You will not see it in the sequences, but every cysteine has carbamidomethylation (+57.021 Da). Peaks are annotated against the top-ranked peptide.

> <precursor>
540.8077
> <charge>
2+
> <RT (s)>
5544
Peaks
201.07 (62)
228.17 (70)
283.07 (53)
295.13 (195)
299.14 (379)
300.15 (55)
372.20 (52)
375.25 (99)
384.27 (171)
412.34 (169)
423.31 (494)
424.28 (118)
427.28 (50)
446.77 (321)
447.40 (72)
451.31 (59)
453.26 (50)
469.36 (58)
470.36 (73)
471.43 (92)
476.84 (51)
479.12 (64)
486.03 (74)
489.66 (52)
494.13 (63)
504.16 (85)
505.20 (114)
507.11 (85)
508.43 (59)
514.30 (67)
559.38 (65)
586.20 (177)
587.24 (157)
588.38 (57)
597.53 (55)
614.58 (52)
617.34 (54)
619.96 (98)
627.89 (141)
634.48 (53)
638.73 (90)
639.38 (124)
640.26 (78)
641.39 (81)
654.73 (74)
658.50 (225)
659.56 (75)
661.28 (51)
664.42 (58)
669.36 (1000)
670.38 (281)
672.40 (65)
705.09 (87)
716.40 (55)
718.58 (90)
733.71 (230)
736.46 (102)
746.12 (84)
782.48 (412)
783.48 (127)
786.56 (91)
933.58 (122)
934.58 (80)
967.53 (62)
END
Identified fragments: y2 295.13 | b3 299.14 | a4 384.27 | b4 412.34 | y3 423.31 | y3 isotope 424.28 | y7-H2O^2+ 446.77 | b5 559.38 | b6-NH3 641.39 | b6 658.50 | b6 isotope 659.56 | y5 669.36 | y5 isotope 670.38 | y6 782.48 | y6 isotope 783.48 | b7 786.56 | b8 933.58 | b8 isotope 934.58 | y8 967.53
Leading candidate: LGQIFVKFE 99%
Chemical formula: C53H81N11O13
Calculated mass: 1079.6015 Da
Backbone bonds with an ion: 7 of 8
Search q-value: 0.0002
Source protein: RNA-binding protein rsd1 (rsd1, O13845)
Location: 553-561
Protein's organism: Schizosaccharomyces pombe
Precursor neutral mass: 1079.601 Da
Order not shown by the fragments: G2-Q3

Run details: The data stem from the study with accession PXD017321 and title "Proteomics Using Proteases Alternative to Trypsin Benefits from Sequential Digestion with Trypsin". The analysed material came from Schizosaccharomyces pombe OY26. Instrument: LTQ Orbitrap Elite (fragmentation by CID). Fragment tolerance: 0.5 m/z.